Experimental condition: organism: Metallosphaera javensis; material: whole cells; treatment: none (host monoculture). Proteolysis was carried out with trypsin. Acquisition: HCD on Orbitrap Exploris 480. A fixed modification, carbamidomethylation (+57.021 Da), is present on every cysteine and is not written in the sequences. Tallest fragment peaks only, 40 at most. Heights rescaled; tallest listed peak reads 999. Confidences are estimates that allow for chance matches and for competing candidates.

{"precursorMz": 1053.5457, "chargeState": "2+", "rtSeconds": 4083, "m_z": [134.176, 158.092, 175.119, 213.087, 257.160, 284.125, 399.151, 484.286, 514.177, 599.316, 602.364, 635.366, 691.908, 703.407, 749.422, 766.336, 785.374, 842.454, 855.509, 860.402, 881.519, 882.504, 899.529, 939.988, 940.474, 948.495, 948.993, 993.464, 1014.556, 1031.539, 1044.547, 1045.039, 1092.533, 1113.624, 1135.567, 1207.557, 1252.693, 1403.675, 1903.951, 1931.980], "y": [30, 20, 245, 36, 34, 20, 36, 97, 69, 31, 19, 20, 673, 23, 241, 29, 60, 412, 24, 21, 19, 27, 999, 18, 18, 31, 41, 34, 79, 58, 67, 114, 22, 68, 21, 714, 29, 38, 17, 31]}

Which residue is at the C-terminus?
The residue is arginine (R).

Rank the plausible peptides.
(-17.03)-QVPDADDLRVDPVTNTLVR
Confidence: 99%

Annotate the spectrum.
{"175.119": "y1", "602.364": "y5", "703.407": "y6", "899.529": "y8", "1014.556": "y9", "1113.624": "y10", "635.366": "y11++", "691.908": "y12++", "749.422": "y13++", "842.454": "y15++", "948.495": "y17++", "993.464": "b9", "1092.533": "b10", "1207.557": "b11", "1403.675": "b13", "1931.980": "b18", "158.092": "y1-NH3", "257.160": "y2-NH3", "881.519": "y8-H2O", "882.504": "y8-NH3", "1252.693": "y11-NH3", "939.988": "y17-NH3++", "1044.547": "precursor-H2O++", "1045.039": "precursor-NH3++", "213.087": "int PD", "284.125": "int PDA", "399.151": "int PDAD", "484.286": "int DLRV", "514.177": "int PDADD", "948.993": "y17++ isotope"}